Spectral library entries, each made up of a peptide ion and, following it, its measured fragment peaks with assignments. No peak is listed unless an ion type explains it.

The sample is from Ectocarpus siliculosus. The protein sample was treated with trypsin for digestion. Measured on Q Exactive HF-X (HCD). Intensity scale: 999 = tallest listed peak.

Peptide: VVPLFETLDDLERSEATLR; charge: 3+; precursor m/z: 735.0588
[
- 171.149; 226 a2
- 175.119; 111 y1
- 183.149; 447 internal PL-CO
- 187.144; 47 internal TL-CO
- 197.129; 26 internal VP
- 199.145; 91 b2
- 211.144; 273 internal PL
- 215.139; 80 internal TL
- 233.165; 39 internal LF-CO
- 243.133; 22 internal LE
- 249.123; 32 internal FE-CO
- 261.160; 29 internal LF
- 277.118; 27 internal FE
- 358.163; 48 internal DLE
- 358.213; 68 internal PLF
- 460.286; 28 y4
- 487.254; 45 internal PLFE
- 537.800; 110 y9++
- 595.313; 125 y10++
- 652.828; 54 y11++
- 669.013; 225 y17+++
- 709.372; 80 y12++
- 759.892; 283 y13++
- 815.416; 61 y14-H2O++
- 824.414; 312 y14++
- 888.937; 48 y15-H2O++
- 897.947; 999 y15++
- 954.490; 318 y16++
- 994.012; 25 y17-H2O++
- 994.498; 41 y17-NH3++
- 1003.017; 597 y17++
]
Probability correct: 99%

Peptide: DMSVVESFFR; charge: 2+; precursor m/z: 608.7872
[
- 84.045; 140 imm E-H2O
- 102.056; 198 imm E
- 104.053; 99 imm M
- 112.087; 74 imm R-NH3
- 120.081; 999 imm F
- 175.120; 382 y1
- 219.080; 758 a2
- 247.075; 328 b2
- 316.096; 527 b3-H2O
- 334.107; 210 b3
- 415.164; 165 b4-H2O
- 556.285; 253 y4
- 667.325; 77 y5-H2O
- 685.327; 382 y5
- 784.400; 725 y6
- 883.469; 258 y7
- 970.502; 492 y8
]
Probability correct: 99%

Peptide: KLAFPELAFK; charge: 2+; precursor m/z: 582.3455
[
- 84.045; 63 imm E-H2O
- 84.081; 566 imm K-NH3
- 86.097; 999 imm L/I
- 102.056; 81 imm E
- 120.081; 489 imm F
- 129.103; 733 y1-H2O
- 130.087; 120 y1-NH3
- 147.113; 224 y1
- 294.181; 59 y2
- 365.219; 129 y3
- 704.397; 114 y6
- 922.506; 91 y8
]
Probability correct: 99%

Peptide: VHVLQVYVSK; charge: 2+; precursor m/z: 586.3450
[
- 84.045; 143 imm Q-NH3
- 84.081; 335 imm K-NH3
- 86.097; 870 imm L/I
- 101.071; 149 imm Q
- 110.072; 449 imm H
- 129.102; 954 y1-H2O
- 130.086; 171 y1-NH3
- 136.076; 754 imm Y
- 147.113; 332 y1
- 209.140; 285 a2
- 234.145; 297 y2
- 237.136; 999 b2
- 333.212; 95 y3
- 336.203; 344 b3
- 341.221; 116 internal VLQ
- 496.276; 85 y4
- 536.811; 306 y9++
- 676.418; 110 b6
- 836.493; 219 y7
- 935.559; 245 y8
]
Probability correct: 99%

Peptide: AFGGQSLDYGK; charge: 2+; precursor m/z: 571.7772
[
- 84.045; 145 imm Q-NH3
- 84.082; 323 imm K-NH3
- 86.097; 982 imm L/I
- 101.071; 161 imm Q
- 120.081; 999 imm F
- 129.103; 762 y1-H2O
- 130.087; 174 y1-NH3
- 136.076; 360 imm Y
- 147.113; 302 y1
- 186.123; 136 y2-H2O
- 191.118; 871 a2
- 204.134; 129 y2
- 219.113; 210 b2
- 367.197; 200 y3
- 482.220; 109 y4
- 682.340; 136 y6
- 924.442; 355 y9
]
Probability correct: 99%